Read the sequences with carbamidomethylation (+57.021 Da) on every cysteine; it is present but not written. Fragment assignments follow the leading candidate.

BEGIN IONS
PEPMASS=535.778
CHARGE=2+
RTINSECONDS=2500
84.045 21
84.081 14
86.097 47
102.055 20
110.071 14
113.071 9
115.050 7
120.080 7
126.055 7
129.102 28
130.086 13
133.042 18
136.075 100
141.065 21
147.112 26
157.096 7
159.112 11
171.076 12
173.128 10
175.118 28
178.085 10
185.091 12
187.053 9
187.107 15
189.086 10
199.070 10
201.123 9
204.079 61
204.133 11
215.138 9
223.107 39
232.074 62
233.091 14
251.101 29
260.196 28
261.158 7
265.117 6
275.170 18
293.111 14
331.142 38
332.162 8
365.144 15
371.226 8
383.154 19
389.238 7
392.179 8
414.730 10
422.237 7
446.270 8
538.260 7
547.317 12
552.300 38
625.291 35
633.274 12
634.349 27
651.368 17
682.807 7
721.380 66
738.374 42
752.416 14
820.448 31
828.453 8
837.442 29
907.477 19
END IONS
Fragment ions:
m/z 175.12: y1
m/z 446.27: y4
m/z 547.32: y5
m/z 634.35: y6
m/z 721.38: y7
m/z 820.45: y8
m/z 907.48: y9
m/z 251.10: b2
m/z 233.09: b2-H2O
m/z 332.16: b3-H2O
m/z 223.11: a2
m/z 86.10: Imm-L/I
m/z 136.08: Imm-Y
Call: YSVSSTLSAR
Match probability: 0.99
Other contenders: none close
Modifications: none
Chemical formula: C45H75N13O17
Explained intensity: 33%
Protein: Myg1 exonuclease (MYG1, A0A671Y9K1)
Protein's organism: Sparus aurata
Observed mass: 1069.541 Da
Residues the ladder does not order: L7-A9

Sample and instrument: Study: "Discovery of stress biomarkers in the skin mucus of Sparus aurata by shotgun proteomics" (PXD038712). Taxon: Sparus aurata. Sample details: material: skin mucus; treatment: hypoxia. Peptides were produced with trypsin as the protease. Instrument = Q Exactive.